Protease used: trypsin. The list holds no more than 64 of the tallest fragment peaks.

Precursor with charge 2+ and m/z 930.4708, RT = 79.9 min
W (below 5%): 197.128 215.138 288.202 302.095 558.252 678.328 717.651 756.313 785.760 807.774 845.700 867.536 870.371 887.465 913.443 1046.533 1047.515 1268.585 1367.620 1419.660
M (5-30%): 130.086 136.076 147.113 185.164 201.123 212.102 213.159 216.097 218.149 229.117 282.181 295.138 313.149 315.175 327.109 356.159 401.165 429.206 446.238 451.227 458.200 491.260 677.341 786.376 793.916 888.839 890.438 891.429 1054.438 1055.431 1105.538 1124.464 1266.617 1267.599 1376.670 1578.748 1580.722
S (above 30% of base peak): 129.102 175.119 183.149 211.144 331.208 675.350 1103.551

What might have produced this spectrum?
PIAPNTYGGVSQPSC[+57.0215]LAK [99%]

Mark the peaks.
{"129.102": "y1-H2O", "130.086": "y1-NH3", "136.076": "immonium Y", "147.113": "y1", "183.149": "a2", "201.123": "y2-NH3", "211.144": "b2", "218.149": "y2", "282.181": "b3", "295.138": "int(PNT-H2O)", "313.149": "int(PNT)", "491.260": "y4", "675.350": "y6", "786.376": "y7-NH3", "890.438": "y8", "1046.533": "y10", "1103.551": "y11", "1266.617": "y12", "1578.748": "y15"}

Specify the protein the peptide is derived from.
Reactive oxygen species modulator 1 (G4VML9), residues 2 to 19.

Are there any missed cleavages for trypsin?
It has none.